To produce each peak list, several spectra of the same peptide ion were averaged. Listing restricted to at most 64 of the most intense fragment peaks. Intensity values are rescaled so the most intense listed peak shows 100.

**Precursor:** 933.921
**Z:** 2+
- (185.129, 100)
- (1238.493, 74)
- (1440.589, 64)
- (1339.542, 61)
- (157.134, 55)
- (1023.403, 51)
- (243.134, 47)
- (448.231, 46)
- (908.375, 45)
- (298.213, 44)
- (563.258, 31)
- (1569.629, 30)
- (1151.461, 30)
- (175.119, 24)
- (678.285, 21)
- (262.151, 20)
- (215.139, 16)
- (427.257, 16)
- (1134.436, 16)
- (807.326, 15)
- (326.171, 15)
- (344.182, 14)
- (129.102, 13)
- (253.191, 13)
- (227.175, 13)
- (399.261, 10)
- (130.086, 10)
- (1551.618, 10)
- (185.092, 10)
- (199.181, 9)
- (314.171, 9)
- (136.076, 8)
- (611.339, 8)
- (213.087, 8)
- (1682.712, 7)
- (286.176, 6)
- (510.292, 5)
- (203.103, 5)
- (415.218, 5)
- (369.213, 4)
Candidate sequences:
#1 ALLETTSQDTEDDWSR: 99%
Modifications: none
Elemental formula: C77H119N21O33
Intensity explained: 92%
Source protein: HTH-type transcriptional repressor BluR (bluR, P75989)
Position in protein: 68-83
Ions assigned:
157.134  a2+
175.119  y1+
185.092  internal-TT-H2O
185.129  b2+
199.181  internal-LL-CO
203.103  internal-TT
215.139  internal-LE-CO
227.175  internal-LL
243.134  internal-LE
262.151  y2+
298.213  b3+
326.171  internal-LET-H2O
344.182  internal-LET
399.261  a4+
427.257  b4+
448.231  y3+
510.292  b5-H2O+
563.258  y4+
611.339  b6-H2O+
678.285  y5+
807.326  y6+
908.375  y7+
1023.403  y8+
1134.436  y9-NH3+
1151.461  y9+
1238.493  y10+
1339.542  y11+
1440.589  y12+
1551.618  y13-H2O+
1569.629  y13+
1682.712  y14+

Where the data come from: This sample is of Escherichia coli origin. For these spectra the fragmentation method was HCD.